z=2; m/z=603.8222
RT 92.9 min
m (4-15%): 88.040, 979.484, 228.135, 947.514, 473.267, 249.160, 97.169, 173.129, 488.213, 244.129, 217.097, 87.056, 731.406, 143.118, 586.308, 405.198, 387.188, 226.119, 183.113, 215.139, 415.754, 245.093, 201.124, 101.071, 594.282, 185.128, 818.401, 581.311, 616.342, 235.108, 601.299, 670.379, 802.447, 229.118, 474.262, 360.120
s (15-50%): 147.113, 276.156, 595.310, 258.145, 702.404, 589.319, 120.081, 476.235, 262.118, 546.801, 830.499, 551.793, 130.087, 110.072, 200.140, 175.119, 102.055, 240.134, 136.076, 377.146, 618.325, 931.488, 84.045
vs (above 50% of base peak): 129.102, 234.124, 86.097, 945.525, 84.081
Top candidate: NFDKILAEEK
ID confidence: near certain
Modified residues: none; Explained intensity: 75%; Observed mass: 1205.630 Da; Order taken from the database: none
Ions assigned: 84.045 is Imm-E-H2O, 84.081 is Imm-K-NH3, 86.097 is Imm-L/I, 87.056 is a1, 88.040 is Imm-D, 102.055 is Imm-E, 120.081 is Imm-F, 129.102 is y1-H2O, 130.087 is y1-NH3, 147.113 is y1, 185.128 is int. LA, 234.124 is a2, 244.129 is int. DK, 245.093 is b2-NH3, 258.145 is y2-H2O, 262.118 is b2, 276.156 is y2, 360.120 is b3-NH3, 377.146 is b3, 387.188 is y3-H2O, 405.198 is y3, 415.754 is y7++, 473.267 is y8++, 476.235 is y4, 488.213 is b4-NH3, 546.801 is y9++, 589.319 is y5, 595.310 is precursor-NH3++, 601.299 is b5-NH3, 618.325 is b5, 702.404 is y6, 731.406 is b6, 802.447 is b7, 830.499 is y7, 931.488 is b8, 945.525 is y8

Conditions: The sample under study is from Drosophila melanogaster. Sample conditions: strain: S2R+; material: cells; genotype: control knockdown (lacZ dsRNA). Digestion enzyme: trypsin. Instrument used: Q Exactive Plus. Fragmentation used: HCD.